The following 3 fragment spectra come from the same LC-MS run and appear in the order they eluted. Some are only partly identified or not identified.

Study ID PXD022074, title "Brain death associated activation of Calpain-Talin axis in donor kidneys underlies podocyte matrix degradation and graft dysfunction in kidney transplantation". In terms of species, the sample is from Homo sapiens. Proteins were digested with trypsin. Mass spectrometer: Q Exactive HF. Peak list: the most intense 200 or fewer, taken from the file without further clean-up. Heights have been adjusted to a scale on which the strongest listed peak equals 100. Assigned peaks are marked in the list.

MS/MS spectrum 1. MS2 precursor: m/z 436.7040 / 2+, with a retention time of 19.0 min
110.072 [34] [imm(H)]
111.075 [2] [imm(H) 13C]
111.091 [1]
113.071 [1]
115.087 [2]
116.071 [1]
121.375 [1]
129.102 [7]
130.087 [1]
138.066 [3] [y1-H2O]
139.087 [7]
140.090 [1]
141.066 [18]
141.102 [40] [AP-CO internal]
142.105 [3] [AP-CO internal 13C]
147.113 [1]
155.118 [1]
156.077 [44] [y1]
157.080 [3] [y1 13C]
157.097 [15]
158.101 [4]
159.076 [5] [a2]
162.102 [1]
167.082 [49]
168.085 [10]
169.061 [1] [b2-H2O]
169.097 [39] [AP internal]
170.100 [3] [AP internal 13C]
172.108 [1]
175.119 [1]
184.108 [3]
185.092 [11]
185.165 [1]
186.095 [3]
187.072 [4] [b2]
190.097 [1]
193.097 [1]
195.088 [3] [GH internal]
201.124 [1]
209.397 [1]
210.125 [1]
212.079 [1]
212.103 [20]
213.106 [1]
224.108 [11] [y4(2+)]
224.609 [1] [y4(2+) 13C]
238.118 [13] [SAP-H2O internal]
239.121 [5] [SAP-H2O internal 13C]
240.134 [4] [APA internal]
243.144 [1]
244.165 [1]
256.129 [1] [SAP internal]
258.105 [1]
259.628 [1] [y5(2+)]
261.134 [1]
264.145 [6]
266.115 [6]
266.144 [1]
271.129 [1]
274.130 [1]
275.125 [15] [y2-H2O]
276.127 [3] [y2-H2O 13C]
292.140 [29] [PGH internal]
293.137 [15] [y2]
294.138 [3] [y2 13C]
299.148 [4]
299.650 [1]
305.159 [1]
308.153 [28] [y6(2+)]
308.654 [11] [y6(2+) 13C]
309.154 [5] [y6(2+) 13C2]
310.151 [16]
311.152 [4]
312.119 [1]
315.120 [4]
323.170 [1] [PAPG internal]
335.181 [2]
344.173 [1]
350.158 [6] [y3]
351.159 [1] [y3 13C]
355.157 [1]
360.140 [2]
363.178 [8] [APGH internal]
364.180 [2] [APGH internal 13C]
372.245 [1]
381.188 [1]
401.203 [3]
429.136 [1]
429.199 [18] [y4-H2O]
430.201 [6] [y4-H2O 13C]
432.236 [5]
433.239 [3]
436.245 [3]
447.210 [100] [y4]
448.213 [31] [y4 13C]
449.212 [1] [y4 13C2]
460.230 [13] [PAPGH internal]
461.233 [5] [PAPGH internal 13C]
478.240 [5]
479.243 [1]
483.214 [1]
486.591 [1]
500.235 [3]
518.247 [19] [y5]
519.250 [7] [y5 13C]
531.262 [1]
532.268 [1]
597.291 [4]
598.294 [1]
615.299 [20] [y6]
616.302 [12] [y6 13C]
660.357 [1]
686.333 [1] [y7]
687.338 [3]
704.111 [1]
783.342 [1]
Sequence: [Formyl]-ASAPAPGHH
Estimated probability: 0.75
Lower-ranked matches: AS[Formyl]APAPGHH [0.15]
The fragments leave the site open.
Source protein: ATP synthase F(0) complex subunit j, mitochondrial (ATP5MJ, P56378)

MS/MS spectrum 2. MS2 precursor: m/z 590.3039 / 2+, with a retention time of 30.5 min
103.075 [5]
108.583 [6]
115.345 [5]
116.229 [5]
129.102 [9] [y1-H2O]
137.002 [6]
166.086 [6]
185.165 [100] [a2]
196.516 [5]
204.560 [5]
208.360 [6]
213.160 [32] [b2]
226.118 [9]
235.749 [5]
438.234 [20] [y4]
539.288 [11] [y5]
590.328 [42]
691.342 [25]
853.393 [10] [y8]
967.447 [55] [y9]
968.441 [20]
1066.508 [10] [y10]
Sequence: IVNS[Formyl]AQTGSFK
Estimated probability: 0.80

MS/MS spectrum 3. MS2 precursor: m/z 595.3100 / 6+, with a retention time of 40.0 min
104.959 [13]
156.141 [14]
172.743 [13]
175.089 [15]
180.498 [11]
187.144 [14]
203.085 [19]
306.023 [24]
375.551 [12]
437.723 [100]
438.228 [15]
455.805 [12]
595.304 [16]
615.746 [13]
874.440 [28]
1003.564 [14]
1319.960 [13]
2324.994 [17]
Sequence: no peptide assigned